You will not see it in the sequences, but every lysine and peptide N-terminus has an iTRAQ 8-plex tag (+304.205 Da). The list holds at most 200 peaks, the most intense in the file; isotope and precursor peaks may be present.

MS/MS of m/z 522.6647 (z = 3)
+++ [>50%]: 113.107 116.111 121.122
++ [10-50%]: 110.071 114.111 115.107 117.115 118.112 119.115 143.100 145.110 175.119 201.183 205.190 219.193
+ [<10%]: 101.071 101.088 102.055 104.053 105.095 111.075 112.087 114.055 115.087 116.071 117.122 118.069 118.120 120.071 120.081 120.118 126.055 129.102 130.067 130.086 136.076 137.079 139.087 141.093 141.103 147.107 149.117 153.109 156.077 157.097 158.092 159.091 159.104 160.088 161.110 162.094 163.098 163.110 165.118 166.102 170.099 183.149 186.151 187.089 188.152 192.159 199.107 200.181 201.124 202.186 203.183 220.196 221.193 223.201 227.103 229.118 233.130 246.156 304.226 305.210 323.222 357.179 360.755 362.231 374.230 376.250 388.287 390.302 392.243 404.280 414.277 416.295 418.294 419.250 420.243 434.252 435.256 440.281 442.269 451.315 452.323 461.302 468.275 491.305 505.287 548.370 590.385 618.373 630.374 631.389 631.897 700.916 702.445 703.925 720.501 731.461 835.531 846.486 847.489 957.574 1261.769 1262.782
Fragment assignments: y1+ 175.119, y3+ 720.501, y3++ 360.755, y4+ 835.531, b1+ 434.252, b2+ 505.287, b3+ 618.373, b4+ 731.461, b5+ 846.486, y1-NH3+ 158.092, a3+ 590.385, immonium E 102.055, immonium R-NH3 112.087, tag ion 305.210, tag reporter 113.107, tag reporter 114.111, tag reporter 115.107, tag reporter 116.111, tag reporter 117.115, tag reporter 117.122, tag reporter 118.112, tag reporter 118.120, tag reporter 119.115, tag reporter 120.118, tag reporter 121.122, b1+ isotope 435.256, b5+ isotope 847.489
Sequence: EALLDIKR [85%] / EAILDIKR [5%]
The sequence fits with Ile and with Leu.
Modified residues: only the fixed ones | Elemental formula: C56[13C]14H124N18[15N]2O19 | Precursor mass error: -2.5 ppm | Bond coverage: 6 of 7 | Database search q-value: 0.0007 | Observed mass: 1564.972 Da | Residues whose order the peaks leave open: I6-K7

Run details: Source organism: Acanthochromis polyacanthus. Recorded for this sample: material: whole brain; time: juvenile, 5 weeks old; extract: protein, tryptic peptides, SCX fractionated; mixed channels: control and elevated CO2 (short-term, long-term, inter-generational) for sensitive and tolerant parental phenotypes. Protein digestion was performed with trypsin. The instrument in this experiment was Q Exactive HF.